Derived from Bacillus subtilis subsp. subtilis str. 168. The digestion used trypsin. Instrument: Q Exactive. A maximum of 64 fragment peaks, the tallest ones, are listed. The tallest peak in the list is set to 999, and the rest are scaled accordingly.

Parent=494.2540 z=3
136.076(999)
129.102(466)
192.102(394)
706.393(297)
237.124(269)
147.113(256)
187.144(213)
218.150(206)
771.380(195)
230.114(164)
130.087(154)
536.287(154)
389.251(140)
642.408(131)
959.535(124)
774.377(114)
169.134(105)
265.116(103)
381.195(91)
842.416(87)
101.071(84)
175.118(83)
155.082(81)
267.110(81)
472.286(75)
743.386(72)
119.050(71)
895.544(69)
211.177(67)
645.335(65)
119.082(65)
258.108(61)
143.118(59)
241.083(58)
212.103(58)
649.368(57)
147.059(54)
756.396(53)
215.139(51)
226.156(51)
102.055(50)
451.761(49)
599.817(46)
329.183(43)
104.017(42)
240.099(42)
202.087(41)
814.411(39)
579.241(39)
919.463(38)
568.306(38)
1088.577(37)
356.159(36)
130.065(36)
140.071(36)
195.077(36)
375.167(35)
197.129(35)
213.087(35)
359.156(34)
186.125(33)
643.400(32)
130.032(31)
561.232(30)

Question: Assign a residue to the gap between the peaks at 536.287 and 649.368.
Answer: Here the gap is 113.081, a match for leucine or isoleucine (L/I) with its residue mass of 113.084.

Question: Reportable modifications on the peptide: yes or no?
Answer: Yes, it bears oxidation on M10.

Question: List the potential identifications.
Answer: YTQEGPVGLM(ox)GGKK (99%)

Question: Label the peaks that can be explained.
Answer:
imm. Y	136.076
y1-H2O	129.102
y7	706.393
a2	237.124
y1	147.113
int. TQ	230.114
y1-NH3	130.087
y5	536.287
y4	389.251
y10	959.535
int. PV-CO	169.134
b2	265.116
imm. Q	101.071
int. GP	155.082
y5-CH4SO	472.286
int. QE	258.108
int. TQ-H2O	212.103
y6	649.368
imm. E	102.055
y9(2+)	451.761
y12-H2O(2+)	599.817
int. QE-H2O	240.099
b5	579.241
y11	1088.577
b3-H2O	375.167
int. PV	197.129
int. TQE	359.156
int. GK	186.125
b5-H2O	561.232

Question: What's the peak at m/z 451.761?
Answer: m/z 451.761: y9(2+), the last 9 residues (PVGLMGGKK), charge 2+.

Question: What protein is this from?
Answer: FMN-dependent NADH:quinone oxidoreductase 1 (azoR1, O35022), residues 124 to 137.

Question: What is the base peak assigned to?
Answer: The ion imm. Y gives the peak at m/z 136.076; it corresponds to the immonium ion of tyrosine.

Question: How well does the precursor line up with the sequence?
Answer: The computed m/z is 494.2537; the error is therefore +0.7 ppm.